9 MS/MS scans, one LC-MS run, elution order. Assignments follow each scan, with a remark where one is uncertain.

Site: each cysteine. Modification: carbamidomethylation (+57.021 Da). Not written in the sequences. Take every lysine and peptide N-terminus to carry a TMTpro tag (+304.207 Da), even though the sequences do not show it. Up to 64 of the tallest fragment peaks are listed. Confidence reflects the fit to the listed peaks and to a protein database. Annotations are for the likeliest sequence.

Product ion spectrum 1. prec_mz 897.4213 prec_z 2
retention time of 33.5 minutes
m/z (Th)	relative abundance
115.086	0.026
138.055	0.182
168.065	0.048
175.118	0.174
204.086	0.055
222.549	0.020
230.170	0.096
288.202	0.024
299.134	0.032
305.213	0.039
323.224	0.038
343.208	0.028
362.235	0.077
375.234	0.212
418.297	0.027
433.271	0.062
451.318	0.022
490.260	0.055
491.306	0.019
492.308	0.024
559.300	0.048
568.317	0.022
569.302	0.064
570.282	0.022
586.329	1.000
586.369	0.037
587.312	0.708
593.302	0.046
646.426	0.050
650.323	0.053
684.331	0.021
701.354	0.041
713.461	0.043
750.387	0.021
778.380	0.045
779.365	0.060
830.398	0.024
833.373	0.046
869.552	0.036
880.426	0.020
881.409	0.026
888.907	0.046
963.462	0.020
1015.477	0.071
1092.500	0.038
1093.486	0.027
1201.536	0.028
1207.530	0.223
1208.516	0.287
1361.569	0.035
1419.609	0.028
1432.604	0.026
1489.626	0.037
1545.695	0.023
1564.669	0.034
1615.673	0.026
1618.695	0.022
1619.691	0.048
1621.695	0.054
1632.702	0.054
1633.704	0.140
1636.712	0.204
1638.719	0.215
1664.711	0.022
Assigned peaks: y1 175.118, y2 288.202, y3 375.234, y5 586.329, y6 701.354, y7 830.398, y9 1015.477, y11 1201.536, y12 1361.569, y13 1432.604, b1 362.235, b2 433.271, b3 593.302, b4 650.323, b5 779.365, b8 1093.486, b9 1208.516, b11 1419.609, y5-18 568.317, y5-17 569.302, y6-17 684.331, b12-17 1489.626, prec-17^2+ 888.907, internal-PNS 299.134, tag ion 305.213
Ranked matches: {"GACGQ[Deamidated]GQEDPNSLR": "highly likely"}
Formula: C65[13C]7H117N21[15N]2O28S; Backbone bonds with an ion: 11 of 13; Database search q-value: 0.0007; Protein's organism: Homo sapiens

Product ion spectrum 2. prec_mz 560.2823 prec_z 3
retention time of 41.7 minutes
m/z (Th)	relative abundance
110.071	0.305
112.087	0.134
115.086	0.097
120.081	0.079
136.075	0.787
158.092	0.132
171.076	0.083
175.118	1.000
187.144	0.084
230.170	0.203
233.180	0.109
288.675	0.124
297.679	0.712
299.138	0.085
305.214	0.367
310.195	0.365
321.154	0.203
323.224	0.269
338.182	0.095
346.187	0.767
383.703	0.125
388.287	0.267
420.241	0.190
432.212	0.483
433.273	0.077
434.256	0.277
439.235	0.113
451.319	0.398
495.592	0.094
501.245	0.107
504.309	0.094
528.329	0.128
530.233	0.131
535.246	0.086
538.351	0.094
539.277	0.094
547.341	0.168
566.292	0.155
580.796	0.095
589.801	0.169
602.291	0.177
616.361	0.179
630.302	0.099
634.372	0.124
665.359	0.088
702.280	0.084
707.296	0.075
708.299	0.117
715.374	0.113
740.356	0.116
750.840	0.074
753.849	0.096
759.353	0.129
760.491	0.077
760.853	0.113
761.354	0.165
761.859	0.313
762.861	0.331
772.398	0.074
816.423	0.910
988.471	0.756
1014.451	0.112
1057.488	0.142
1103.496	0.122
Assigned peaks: y1 175.118, y2 338.182, y3 501.245, y4 602.291, y5 715.374, y6 816.423, y8 988.471, y9 1103.496, y10^2+ 630.302, b1 420.241, b2^2+ 288.675, b3^2+ 346.187, b5^2+ 432.212, b7^2+ 539.277, b8^2+ 589.801, y1-17 158.092, y2-17 321.154, b8-18^2+ 580.796, immonium R-17 112.087, immonium Y 136.075, tag ion 305.214
Ranked matches: {"DRDGN[Deamidated]TLTYYR": "almost certain"}
Formula: C66[13C]7H112N18[15N]2O25; Backbone bonds with an ion: 9 of 10; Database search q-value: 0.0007; Protein's organism: Homo sapiens

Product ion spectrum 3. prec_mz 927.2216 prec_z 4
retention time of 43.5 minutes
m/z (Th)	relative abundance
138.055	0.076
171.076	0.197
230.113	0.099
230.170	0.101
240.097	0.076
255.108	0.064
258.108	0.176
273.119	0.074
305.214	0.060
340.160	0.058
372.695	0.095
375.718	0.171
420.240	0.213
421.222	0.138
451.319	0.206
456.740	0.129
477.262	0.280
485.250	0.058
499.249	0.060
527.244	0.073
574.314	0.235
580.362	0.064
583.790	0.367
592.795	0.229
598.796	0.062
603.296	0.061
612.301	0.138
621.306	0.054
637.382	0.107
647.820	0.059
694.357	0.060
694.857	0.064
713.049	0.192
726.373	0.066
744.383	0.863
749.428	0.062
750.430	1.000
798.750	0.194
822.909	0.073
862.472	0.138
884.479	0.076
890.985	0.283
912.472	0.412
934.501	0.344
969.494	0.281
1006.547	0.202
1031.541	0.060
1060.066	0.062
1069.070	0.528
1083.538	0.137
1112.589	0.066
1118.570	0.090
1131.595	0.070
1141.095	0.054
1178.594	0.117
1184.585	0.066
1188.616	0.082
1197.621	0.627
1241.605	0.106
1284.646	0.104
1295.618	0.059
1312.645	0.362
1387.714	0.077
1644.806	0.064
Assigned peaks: y1 451.319, y2 580.362, y3 637.382, y4 750.430, y4^2+ 375.718, y7 1006.547, y9 1178.594, y11^2+ 862.472, y12^2+ 890.985, y13^2+ 934.501, y16^2+ 1069.070, y16^3+ 713.049, y17^2+ 1112.589, y18^2+ 1141.095, y19^2+ 1197.621, y19^3+ 798.750, b1 420.240, b2 477.262, b3 574.314, b5 744.383, b7 912.472, b8 969.494, b9 1083.538, b10 1184.585, b11 1241.605, b12 1312.645, y16-18^2+ 1060.066, y19-18^2+ 1188.616, b5-18 726.373, b12-17 1295.618, b23-17^2+ 1284.646, a7 884.479, internal-P[Oxidation]G 171.076, internal-TGA 230.113, internal-P[Oxidation]GS-18 240.097, internal-GNT-18 255.108, internal-P[Oxidation]GS 258.108, internal-GNT 273.119, internal-PAGN 340.160, internal-P[Oxidation]GSP[Oxidation]GV 527.244, tag ion 305.214
Ranked matches: {"DGPP[Oxidation]GPAGNTGAP[Oxidation]GSP[Oxidation]GVSGP[Oxidation]KGDAGQP[Oxidation]GEK": "more likely than not"}

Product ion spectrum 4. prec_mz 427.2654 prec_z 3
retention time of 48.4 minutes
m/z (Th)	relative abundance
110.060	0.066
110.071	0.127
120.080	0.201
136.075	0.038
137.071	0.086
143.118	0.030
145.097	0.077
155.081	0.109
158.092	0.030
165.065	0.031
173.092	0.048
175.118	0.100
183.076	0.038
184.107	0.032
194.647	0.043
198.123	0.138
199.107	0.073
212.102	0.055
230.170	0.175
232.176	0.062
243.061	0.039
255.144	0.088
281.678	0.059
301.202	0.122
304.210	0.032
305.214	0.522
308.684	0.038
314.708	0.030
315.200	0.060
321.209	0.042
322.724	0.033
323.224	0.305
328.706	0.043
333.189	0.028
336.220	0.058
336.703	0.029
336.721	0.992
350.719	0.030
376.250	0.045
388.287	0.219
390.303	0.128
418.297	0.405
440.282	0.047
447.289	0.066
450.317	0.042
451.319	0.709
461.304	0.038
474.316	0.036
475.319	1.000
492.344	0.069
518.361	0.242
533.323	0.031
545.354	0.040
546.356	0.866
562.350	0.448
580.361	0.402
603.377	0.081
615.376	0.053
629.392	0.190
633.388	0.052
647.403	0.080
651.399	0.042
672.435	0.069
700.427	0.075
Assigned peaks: y1 451.319, y2 580.361, y3 651.399, b1 418.297, b2 475.319, b3 546.356, b4 629.392, b5 700.427, y2-18 562.350, y2-18^2+ 281.678, y3-18 633.388, a1 390.303, a3 518.361, a5 672.435, internal-AT[Dehydrated]-18 137.071, internal-AT[Dehydrated] 155.081, internal-GAT[Dehydrated] 212.102, tag ion 305.214
Ranked matches: {"LGAT[Dehydrated]AEK": "more likely than not"}

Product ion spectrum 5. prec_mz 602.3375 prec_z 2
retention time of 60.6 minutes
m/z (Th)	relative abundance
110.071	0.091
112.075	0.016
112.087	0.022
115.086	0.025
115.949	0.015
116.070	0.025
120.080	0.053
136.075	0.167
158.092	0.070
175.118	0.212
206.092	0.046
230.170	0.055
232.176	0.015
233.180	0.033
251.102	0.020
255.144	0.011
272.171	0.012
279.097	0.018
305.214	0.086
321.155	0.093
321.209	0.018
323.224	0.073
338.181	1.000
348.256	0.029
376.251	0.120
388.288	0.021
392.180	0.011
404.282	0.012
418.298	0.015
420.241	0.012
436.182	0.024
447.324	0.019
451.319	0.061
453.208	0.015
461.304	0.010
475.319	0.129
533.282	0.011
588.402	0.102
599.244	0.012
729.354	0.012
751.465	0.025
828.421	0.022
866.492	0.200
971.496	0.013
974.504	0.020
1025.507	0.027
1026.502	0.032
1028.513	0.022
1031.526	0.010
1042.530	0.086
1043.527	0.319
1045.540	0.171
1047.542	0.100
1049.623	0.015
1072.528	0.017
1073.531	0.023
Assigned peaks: y1 175.118, y2 338.181, y3 453.208, y5 729.354, y6 828.421, b1 376.251, b2 475.319, b3 588.402, b4 751.465, b5 866.492, y1-17 158.092, y2-17 321.155, y3-17 436.182, y4-17 599.244, a1 348.256, a2 447.324, internal-YN[Deamidated]-28 251.102, internal-YN[Deamidated] 279.097, internal-LYN[Deamidated] 392.180, immonium R-17 112.087, immonium Y 136.075, tag ion 305.214
Ranked matches: {"AVLYN[Deamidated]YR": "almost certain"}
Formula: C50[13C]7H87N11[15N]2O15; Backbone bonds with an ion: 6 of 6; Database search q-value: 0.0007; Protein's organism: Homo sapiens

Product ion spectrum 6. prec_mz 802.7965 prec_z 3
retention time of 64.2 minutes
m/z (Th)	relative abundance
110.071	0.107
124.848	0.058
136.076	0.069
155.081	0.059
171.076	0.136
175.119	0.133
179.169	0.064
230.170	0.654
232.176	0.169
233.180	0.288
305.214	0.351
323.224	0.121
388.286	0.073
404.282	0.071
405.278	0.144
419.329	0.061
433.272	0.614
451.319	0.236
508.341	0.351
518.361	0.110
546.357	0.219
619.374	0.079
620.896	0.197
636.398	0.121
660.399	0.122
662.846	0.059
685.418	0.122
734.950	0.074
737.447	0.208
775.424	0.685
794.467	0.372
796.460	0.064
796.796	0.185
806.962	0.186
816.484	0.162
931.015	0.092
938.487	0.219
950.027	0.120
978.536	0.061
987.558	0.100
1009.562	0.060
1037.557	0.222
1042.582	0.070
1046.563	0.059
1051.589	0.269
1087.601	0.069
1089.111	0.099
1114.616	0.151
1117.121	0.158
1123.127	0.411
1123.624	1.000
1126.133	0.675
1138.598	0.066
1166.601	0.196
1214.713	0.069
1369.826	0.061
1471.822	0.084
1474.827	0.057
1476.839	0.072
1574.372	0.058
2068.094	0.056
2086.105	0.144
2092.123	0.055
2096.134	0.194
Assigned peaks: y1 451.319, y2 508.341, y3 636.398, y4 737.447, y5 794.467, y7 1369.826, y7^2+ 685.418, y8^2+ 734.950, y9^2+ 816.484, y11^2+ 931.015, y12^2+ 987.558, b1 433.272, b2 546.357, b3 660.399, b4 775.424, b5 938.487, b6 1037.557, b8^2+ 806.962, b11^2+ 950.027, b12^2+ 978.536, y3-17 619.374, a1 405.278, a2 518.361, a6 1009.562, prec-18^3+ 796.796, immonium Y 136.076, tag ion 305.214
Ranked matches: {"QINDYVE[Methyl]KGTQGK": "highly likely"}
Formula: C88[13C]21H179N21[15N]6O32; Backbone bonds with an ion: 11 of 12; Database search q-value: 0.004; Protein's organism: Homo sapiens

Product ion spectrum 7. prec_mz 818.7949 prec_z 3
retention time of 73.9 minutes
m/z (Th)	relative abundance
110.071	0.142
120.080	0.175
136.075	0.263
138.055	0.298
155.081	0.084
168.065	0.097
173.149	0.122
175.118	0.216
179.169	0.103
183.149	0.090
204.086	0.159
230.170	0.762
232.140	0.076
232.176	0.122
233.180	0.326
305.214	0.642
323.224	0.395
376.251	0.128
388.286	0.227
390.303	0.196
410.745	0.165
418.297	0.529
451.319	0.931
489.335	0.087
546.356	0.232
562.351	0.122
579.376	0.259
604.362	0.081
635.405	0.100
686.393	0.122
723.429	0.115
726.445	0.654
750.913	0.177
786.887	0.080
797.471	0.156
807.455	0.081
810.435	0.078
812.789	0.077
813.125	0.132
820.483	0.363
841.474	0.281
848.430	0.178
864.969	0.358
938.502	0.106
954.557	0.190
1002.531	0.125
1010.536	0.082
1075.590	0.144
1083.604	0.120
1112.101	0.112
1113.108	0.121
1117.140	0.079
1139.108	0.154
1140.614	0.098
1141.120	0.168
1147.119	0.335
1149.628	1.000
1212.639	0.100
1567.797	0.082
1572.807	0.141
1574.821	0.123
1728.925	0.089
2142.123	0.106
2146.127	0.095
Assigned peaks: y1 451.319, y2 579.376, y3 726.445, y4 841.474, y5 954.557, y6 1083.604, y7 1212.639, b1 418.297, b2 546.356, b4 810.435, b6^2+ 686.393, b7^2+ 750.913, b8^2+ 807.455, b9 1728.925, b9^2+ 864.969, b10^2+ 938.502, b11^2+ 1002.531, y2-17 562.351, y11-17^2+ 1010.536, a1 390.303, prec-18^3+ 812.789, prec-17^3+ 813.125, immonium F 120.080, tag ion 305.214
Ranked matches: {"LQTM[Dioxidation]KEELDFQK": "highly likely"}
Formula: C90[13C]21H183N19[15N]6O33S; Backbone bonds with an ion: 10 of 11; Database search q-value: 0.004; Protein's organism: Homo sapiens

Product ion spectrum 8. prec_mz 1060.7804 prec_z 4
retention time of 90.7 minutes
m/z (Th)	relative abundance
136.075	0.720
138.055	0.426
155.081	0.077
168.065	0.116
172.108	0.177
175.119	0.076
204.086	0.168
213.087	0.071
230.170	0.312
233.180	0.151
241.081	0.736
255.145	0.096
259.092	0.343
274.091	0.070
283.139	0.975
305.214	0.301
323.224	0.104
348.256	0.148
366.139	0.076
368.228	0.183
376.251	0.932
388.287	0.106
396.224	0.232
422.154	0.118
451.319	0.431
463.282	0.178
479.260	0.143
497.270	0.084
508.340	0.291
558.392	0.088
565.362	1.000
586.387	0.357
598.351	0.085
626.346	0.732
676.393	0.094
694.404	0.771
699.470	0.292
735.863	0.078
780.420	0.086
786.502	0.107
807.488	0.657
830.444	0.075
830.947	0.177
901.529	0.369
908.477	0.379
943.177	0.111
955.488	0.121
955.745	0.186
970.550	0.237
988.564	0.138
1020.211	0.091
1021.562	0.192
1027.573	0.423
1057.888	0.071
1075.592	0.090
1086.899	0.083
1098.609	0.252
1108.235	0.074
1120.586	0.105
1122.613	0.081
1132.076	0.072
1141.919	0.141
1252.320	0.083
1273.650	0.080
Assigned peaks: y1 451.319, y2 508.340, y3 565.362, y4 694.404, y5 807.488, y6 970.550, y7 1027.573, y8 1098.609, b1 376.251, b3 586.387, b4 699.470, b5 786.502, b6 901.529, b7 988.564, b8 1075.592, y4-18 676.393, a1 348.256, a3 558.392, immonium Y 136.075, tag ion 305.214
Ranked matches: {"APILSDSSCKSAYP[Oxidation]GQ[Deamidated]ITSN[Deamidated]MFCAGYLEGGK": "more likely than not", "APILSDSSCKSAYPGQ[Deamidated]ITSN[Deamidated]M[Oxidation]FCAGYLEGGK": "less likely", "APILSDSSCKSAYPGQITSN[Deamidated]M[Oxidation]FCAGYLEGGK via the M+1 peak": "less likely"}
Protein's organism: Bos taurus

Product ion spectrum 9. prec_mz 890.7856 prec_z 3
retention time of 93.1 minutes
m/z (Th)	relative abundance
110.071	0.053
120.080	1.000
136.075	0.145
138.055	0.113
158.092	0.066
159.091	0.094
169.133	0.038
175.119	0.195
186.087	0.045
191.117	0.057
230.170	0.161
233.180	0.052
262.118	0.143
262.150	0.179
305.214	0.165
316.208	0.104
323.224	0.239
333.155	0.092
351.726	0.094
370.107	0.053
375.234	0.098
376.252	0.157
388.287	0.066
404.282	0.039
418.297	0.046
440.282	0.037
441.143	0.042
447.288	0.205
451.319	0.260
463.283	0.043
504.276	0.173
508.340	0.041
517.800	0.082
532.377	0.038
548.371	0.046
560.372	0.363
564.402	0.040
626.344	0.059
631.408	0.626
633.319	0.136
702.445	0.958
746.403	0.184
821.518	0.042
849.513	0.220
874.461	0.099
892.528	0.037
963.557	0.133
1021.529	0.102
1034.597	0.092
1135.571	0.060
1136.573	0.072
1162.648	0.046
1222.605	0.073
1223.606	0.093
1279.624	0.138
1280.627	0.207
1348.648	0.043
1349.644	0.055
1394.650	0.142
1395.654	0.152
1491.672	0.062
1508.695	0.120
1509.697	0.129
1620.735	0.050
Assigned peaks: y1 175.119, y2 262.150, y3 375.234, y4 504.276, y5 633.319, y6 746.403, y7 874.461, y8 1021.529, y9 1135.571, y10 1222.605, y11 1279.624, y12 1394.650, y13 1508.695, b1 376.252, b2 447.288, b3 560.372, b4 631.408, b5 702.445, b6 849.513, b7 963.557, b8 1034.597, b9 1162.648, y1-17 158.092, y13-17 1491.672, a3 532.377, a6 821.518, internal-NA 186.087, internal-FN 262.118, internal-AFN 333.155, immonium F 120.080, tag ion 305.214, y9 iso1 1136.573, y10 iso1 1223.606, y11 iso1 1280.627, y12 iso1 1395.654, y13 iso1 1509.697
Ranked matches: {"AALAAFNAQNN[Deamidated]GSNFQLEEISR": "almost certain"}
Formula: C109[13C]7H181N31[15N]2O39; Backbone bonds with an ion: 21 of 21; Protein's organism: Homo sapiens

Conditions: This one is from Homo sapiens. The protein sample was treated with trypsin for digestion. Acquisition details: instrument Orbitrap Exploris 480, fragmentation HCD.